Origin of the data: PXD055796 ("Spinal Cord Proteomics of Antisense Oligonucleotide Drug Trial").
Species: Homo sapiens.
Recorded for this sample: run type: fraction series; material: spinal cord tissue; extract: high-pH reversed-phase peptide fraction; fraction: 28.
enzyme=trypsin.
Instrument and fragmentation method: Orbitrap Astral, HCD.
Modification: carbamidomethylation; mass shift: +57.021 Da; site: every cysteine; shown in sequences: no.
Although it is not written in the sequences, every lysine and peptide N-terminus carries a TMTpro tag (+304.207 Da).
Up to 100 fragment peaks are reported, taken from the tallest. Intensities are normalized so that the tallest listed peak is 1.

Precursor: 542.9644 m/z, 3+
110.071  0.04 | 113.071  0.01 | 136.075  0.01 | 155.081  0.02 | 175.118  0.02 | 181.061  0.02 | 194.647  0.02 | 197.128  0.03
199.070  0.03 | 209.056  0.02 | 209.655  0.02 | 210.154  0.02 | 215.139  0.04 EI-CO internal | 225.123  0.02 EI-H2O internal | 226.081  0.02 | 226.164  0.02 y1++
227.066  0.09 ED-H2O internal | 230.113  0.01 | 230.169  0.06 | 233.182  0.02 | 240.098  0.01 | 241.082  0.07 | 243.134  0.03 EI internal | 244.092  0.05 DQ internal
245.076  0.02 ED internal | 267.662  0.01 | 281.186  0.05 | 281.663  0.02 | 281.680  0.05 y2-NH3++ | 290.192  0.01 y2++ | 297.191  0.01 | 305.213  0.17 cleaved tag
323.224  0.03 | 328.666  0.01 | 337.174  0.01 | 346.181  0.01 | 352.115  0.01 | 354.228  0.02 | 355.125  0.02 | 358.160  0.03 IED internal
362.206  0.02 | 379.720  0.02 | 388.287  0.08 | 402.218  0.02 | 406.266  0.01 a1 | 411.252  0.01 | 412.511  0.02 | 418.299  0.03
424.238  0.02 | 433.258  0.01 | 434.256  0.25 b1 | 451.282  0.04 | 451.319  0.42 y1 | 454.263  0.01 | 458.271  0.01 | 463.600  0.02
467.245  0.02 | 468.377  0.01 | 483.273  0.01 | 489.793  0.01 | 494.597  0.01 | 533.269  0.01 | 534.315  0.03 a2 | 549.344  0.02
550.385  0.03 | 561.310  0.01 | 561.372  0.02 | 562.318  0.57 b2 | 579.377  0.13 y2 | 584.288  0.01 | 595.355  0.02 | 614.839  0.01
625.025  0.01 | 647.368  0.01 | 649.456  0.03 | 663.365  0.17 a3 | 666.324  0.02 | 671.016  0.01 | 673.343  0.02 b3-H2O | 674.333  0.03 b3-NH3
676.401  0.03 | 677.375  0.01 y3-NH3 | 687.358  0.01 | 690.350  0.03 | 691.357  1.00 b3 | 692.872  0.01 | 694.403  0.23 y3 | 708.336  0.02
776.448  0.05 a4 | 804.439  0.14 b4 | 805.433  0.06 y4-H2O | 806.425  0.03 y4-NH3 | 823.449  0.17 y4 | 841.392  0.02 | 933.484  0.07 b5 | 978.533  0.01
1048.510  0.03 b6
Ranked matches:
- EQEIEDQK: almost certain
Modifications: only the fixed ones | Calculated mass: 1625.8758 Da | Error: -2.7 ppm | Share of listed intensity explained: 74% | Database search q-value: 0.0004 | Source protein: Serine palmitoyltransferase 1 (SPTLC1, O15269) | Observed mass: 1625.871 Da | Order taken from the database: none